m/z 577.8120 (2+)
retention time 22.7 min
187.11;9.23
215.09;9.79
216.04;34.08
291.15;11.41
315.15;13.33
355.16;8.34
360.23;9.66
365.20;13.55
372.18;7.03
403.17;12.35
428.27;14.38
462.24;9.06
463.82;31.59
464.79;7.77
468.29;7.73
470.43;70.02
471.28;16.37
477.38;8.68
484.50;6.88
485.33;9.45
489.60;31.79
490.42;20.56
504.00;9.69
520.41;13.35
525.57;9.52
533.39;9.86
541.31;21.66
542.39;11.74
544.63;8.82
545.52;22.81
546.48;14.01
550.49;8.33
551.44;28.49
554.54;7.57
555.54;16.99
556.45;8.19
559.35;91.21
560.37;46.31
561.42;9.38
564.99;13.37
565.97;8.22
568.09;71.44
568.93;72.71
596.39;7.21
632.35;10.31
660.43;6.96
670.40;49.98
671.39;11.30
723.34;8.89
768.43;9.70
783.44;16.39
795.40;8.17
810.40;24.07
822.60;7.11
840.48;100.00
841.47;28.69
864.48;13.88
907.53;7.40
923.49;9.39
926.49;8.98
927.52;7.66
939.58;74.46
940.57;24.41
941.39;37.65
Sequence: SQVGIEIHSGK
P(correct): 99%
Mods: none
Chemical formula: C49H83N15O17
Precursor mass error: +0.3 ppm
Share of listed intensity explained: 46%
Measured neutral mass: 1153.609 Da
Residues whose order the peaks leave open: S1-Q2, S9-K11
Fragment annotation: y2-NH3 (187.11); b2 (216.04); y3 (291.15); b3 (315.15); b4-NH3 (355.16); b4 (372.18); y4 (428.27); b5-NH3 (468.29); y9++ (470.43); b5 (485.33); y5 (541.31); parent-H2O++ (568.93); b6-H2O (596.39); y6 (670.40); y6 isotope (671.39); y7 (783.44); y8-H2O (822.60); y8 (840.48); y8 isotope (841.47); b8 (864.48); a9 (923.49); y9 (939.58); y9 isotope (940.57)

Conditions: Digestion: trypsin. Spectra from LTQ Orbitrap Velos, fragmentation method CID. Fragment tolerance: 0.5 m/z.